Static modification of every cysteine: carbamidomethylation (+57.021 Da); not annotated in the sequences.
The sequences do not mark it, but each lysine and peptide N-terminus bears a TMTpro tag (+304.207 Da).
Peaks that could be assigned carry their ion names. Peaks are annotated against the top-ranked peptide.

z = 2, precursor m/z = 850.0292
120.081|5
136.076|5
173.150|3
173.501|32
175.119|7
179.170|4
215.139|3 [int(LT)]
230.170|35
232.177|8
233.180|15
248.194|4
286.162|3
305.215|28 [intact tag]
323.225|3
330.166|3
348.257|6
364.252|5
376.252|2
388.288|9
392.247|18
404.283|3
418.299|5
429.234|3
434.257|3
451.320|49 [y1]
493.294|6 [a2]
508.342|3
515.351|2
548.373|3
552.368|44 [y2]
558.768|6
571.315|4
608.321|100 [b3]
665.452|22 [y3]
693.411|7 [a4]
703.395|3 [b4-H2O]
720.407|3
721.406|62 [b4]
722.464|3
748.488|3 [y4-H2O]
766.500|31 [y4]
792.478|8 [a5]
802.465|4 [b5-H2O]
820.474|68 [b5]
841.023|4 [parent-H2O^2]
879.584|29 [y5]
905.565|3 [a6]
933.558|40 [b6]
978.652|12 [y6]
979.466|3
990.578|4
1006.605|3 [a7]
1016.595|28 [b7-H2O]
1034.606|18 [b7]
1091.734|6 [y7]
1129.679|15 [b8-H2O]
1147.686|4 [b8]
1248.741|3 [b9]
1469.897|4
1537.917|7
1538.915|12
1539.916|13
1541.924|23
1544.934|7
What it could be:
* TDSLVLTLTK: 70%
Measured neutral mass: 1698.044 Da

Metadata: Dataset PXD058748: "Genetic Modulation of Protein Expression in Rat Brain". Species: Rattus norvegicus. Sample details: material: whole brain. Proteins were cut into peptides with trypsin. The instrument in this experiment was Orbitrap Fusion; ions were fragmented by HCD.